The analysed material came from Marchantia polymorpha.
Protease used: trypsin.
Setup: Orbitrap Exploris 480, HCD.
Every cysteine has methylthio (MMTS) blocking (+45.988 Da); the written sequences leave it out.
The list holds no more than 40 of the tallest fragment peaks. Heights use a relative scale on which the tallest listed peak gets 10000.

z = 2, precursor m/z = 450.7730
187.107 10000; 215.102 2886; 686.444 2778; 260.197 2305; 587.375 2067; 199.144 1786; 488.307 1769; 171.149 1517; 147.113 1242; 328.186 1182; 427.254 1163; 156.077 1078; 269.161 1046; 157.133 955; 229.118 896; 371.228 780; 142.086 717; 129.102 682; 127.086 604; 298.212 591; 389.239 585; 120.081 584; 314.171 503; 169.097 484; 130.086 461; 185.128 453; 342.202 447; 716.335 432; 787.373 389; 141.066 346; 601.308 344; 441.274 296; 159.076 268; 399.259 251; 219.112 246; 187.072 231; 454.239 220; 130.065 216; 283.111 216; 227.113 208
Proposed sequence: DVVVVEIK
Reliability: confident, 99%
Calculated monoisotopic mass: 899.5328 Da; Share of listed intensity explained: 78%; Bond coverage: 6 of 7; Source protein: RuBisCO large subunit-binding protein subunit beta, chloroplastic (AXG93_3040s1370, A0A176VZV5); Location: 588-595; Organism: Marchantia polymorpha; Specificity: one end was not made by the enzyme
Peak annotations: y(1)-H2O 129.102, y(1)-NH3 130.086, y(1) 147.113, internal VV-CO 171.149, a(2) 187.107, internal VV 199.144, b(2) 215.102, internal VE 229.118, y(2) 260.197, internal VVV 298.212, b(3) 314.171, internal VVE 328.186, internal VEI 342.202, y(3)-H2O 371.228, y(3) 389.239, internal VVVE 427.254, y(4) 488.307, y(5) 587.375, y(6) 686.444